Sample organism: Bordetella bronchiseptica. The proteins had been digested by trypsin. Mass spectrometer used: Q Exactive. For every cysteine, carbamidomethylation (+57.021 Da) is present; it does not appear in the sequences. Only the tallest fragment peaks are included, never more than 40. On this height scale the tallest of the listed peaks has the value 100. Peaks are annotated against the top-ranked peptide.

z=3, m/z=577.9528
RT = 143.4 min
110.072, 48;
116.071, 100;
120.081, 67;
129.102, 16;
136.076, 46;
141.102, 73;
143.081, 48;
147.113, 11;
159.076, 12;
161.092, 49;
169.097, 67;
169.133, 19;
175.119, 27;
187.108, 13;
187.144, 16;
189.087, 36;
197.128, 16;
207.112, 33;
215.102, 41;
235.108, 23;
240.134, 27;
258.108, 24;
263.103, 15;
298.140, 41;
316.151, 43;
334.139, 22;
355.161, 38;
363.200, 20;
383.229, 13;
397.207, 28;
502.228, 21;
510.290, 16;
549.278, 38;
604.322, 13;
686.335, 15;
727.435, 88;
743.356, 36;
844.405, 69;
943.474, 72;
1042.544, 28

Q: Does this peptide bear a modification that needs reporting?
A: No modifications to list.

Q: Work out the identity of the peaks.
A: y1 +R (175.119), y3 +ST (363.200), y4 +W (549.278), y5 +H (686.335), y6 +G (743.356), y7 +T (844.405), y8 +V (943.474), y9 +V (1042.544), b2 +ST (189.087), a2 (161.092), internal-PAA (240.134), internal-AAD (258.108), internal-ADF (334.139), internal-PAAD (355.161), internal-PAADF (502.228), imm(H) (110.072), imm(F) (120.081)

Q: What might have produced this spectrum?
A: {"STPAADFVVTGHWSTR": "99%"}

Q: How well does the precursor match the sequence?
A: A theoretical m/z of 577.9532 puts the error at -0.6 ppm.